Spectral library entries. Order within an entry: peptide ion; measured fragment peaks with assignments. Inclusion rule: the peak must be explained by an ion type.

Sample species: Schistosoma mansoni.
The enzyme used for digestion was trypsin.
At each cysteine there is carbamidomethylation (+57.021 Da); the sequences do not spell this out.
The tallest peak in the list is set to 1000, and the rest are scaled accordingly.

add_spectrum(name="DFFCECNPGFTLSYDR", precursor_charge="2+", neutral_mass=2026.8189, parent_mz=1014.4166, mz=[155.0815, 175.1188, 235.1077, 262.0856, 263.1026, 272.0699, 273.1196, 290.0806, 290.1459, 308.1060, 410.1713, 437.1506, 450.1115, 453.2102, 540.2408, 570.2028, 653.3262, 754.3734, 901.4419, 958.4646, 1037.5021, 1038.4973, 1055.5159, 1152.5349, 1169.5581, 1329.5890, 1458.6262, 1618.6615], intensity=[46, 214, 164, 22, 150, 17, 15, 94, 35, 60, 66, 29, 38, 61, 152, 19, 78, 199, 77, 121, 14, 60, 1000, 24, 251, 266, 120, 141], label=["internal PG", "y1", "a2", "internal CE-28", "b2", "internal CE-18", "y2-17", "internal CE", "y2", "internal FC", "b3", "internal FCE", "internal CEC", "y3", "y4", "b4", "y5", "y6", "y7", "y8", "y9-18", "y9-17", "y9", "y10-17", "y10", "y11", "y12", "y13"])
Confidence in the match: 99%

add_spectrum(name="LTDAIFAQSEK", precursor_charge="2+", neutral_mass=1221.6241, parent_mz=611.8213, mz=[86.0969, 101.0709, 102.0549, 120.0807, 129.1021, 130.0861, 147.1125, 187.1440, 197.1279, 215.1387, 288.1176, 300.1547, 312.1546, 330.1652, 363.1866, 401.2030, 474.2186, 562.2838, 709.3512, 822.4362, 1008.4954], intensity=[1000, 89, 69, 227, 242, 99, 126, 150, 71, 100, 83, 69, 71, 74, 109, 50, 60, 107, 189, 68, 65], label=["immonium L/I", "immonium Q", "immonium E", "immonium F", "y1-18", "y1-17", "y1", "a2", "b2-18", "b2", "internal TDA", "internal DAI", "b3-18", "b3", "y3", "b4", "y4-17", "y5", "y6", "y7", "y9"])
Confidence in the match: 99%

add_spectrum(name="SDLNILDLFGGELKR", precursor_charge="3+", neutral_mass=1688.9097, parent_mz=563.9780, mz=[120.0804, 175.0713, 175.1192, 200.1394, 203.0658, 228.1345, 229.1184, 316.1500, 342.2017, 659.3839, 806.4504, 919.5376, 1034.5610, 1147.6447], intensity=[705, 159, 449, 425, 93, 317, 182, 90, 115, 999, 1000, 245, 812, 228], label=["immonium F", "a2", "y1", "y3-17^2+", "b2", "internal LN", "internal DL", "b3", "internal ILD", "y6", "y7", "y8", "y9", "y10"])
Confidence in the match: 99%

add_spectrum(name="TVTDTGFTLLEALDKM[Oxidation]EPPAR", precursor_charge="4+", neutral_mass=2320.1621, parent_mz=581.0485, mz=[173.1285, 175.1194, 187.1445, 189.0873, 197.1286, 199.1807, 201.0870, 201.1233, 215.1391, 217.0825, 227.1756, 244.1301, 288.1344, 306.1452, 314.1715, 343.2088, 440.2625, 557.2623, 563.2903, 569.3045, 652.3427, 704.3246, 716.3412, 780.4379, 805.3707, 844.4344, 895.4623, 936.4647, 959.4624, 1008.5475, 1072.5454, 1079.5828, 1143.5852, 1272.6199], intensity=[979, 162, 116, 123, 44, 73, 80, 256, 229, 90, 45, 125, 40, 62, 105, 53, 1000, 31, 39, 134, 269, 60, 155, 73, 59, 101, 243, 37, 239, 68, 48, 62, 45, 80], label=["a2", "y1", "internal TL-28", "internal TD-28", "internal TL-18", "internal LL-28", "internal EA", "b2", "internal TL", "internal TD", "internal LL", "internal DK", "internal TGF-18", "internal TGF", "internal LEA", "y3", "y4", "b6-18", "y10-18^2+", "y5", "y6-64", "b7-18", "y6", "y7-64", "b8-18", "y7", "y8-64", "b9", "y8", "y9-64", "y9", "y10-64", "y10", "y11"])
Confidence in the match: 99%